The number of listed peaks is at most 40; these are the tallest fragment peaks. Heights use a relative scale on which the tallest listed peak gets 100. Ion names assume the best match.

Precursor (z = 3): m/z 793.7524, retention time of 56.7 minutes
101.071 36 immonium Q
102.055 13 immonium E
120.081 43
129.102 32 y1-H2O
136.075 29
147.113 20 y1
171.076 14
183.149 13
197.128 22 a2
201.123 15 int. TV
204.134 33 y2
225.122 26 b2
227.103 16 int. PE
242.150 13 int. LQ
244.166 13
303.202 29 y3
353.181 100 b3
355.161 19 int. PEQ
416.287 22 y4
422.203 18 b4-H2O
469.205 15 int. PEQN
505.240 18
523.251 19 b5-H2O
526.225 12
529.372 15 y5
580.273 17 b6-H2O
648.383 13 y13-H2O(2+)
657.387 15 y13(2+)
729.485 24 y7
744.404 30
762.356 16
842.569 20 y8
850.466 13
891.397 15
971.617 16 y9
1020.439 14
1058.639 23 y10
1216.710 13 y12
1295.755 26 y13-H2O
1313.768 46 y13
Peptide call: [-17.0265]-QLQSTGPEQNPGTSELTVLLVGK (prob. 99%)
PTMs: cyclisation to pyroglutamate on the N-terminus
Cleavages seen: 13 of 22
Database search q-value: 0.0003
Organism: Homo sapiens
Measured neutral mass: 2378.235 Da

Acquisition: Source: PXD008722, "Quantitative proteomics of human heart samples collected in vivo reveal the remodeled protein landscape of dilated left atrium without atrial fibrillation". The sample under study is from Homo sapiens. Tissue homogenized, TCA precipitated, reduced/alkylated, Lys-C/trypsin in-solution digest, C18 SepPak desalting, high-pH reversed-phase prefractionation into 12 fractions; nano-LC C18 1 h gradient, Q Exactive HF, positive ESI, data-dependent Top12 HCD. The sample: material: right atrium biopsy; clinical group: mitral valve regurgitation; fraction: 10. The proteins had been digested by trypsin. Which fragmentation method? HCD.